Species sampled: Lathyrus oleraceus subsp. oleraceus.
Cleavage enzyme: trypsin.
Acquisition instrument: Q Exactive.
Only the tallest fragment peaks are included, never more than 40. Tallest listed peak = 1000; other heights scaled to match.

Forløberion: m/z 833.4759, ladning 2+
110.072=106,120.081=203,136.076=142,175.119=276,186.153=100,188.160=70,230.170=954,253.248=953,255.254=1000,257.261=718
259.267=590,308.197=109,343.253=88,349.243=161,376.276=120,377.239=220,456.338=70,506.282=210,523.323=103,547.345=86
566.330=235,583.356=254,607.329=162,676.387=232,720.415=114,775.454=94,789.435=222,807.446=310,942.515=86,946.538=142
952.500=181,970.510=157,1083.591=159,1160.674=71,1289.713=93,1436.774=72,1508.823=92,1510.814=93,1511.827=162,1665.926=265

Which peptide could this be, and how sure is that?
[+229.1629]-FETLSYLPPLTR
Estimated confidence: 99%

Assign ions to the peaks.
[(120.081, "Imm-F"), (136.076, "Imm-Y"), (175.119, "y1"), (230.170, "intact tag"), (308.197, "internal-LPP"), (349.243, "a1"), (377.239, "b1"), (506.282, "b2"), (566.330, "y5-NH3"), (583.356, "y5"), (607.329, "b3"), (720.415, "b4"), (789.435, "b5-H2O"), (807.446, "b5"), (942.515, "a6"), (946.538, "y8"), (952.500, "b6-H2O"), (970.510, "b6"), (1083.591, "b7"), (1160.674, "y10"), (1289.713, "y11")]

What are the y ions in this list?
y1, y5, y8, y10 and y11.

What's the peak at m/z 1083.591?
Assignment for m/z 1083.591: b7, i.e. the first 7 residues (FETLSYL), charge 1+.

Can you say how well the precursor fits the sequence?
A theoretical m/z of 833.4743 puts the error at +1.9 ppm.

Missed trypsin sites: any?
Missed cleavages: none.